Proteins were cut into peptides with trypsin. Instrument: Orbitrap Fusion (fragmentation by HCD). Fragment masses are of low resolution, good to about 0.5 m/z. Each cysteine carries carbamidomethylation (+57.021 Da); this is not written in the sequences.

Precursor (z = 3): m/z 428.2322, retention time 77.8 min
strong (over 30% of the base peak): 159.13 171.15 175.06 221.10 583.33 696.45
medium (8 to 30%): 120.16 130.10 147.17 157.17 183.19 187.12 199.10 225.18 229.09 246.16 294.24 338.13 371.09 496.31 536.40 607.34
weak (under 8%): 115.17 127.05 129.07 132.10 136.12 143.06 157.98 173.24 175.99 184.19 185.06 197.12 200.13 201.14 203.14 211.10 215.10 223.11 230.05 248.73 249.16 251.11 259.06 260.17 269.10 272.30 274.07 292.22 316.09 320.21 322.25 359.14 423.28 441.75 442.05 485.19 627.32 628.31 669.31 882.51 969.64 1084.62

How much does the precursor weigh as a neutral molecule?
M = (m/z − 1.00728) × 3 = 1281.675 Da.

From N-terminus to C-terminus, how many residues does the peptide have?
It has 11 residues.

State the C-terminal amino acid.
Arginine (R).

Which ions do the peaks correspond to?
- y1, 175.06
- y2, 246.16
- y3, 359.14
- y4, 496.31
- y4^2+, 248.73
- y5, 583.33
- y5^2+, 292.22
- y6, 696.45
- y7, 882.51
- y7^2+, 441.75
- y8, 969.64
- y8^2+, 485.19
- y9, 1084.62
- b2, 199.10
- b5^2+, 294.24
- y1-18, 157.17
- y2-17, 229.09
- a2, 171.15
- immonium W, 159.13

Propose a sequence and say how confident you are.
  VVDSWLSHIAR (firm, 99%)

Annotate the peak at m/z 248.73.
Assignment for m/z 248.73: y4^2+, i.e. the last 4 residues (HIAR), charge 2+.

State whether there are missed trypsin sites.
None present.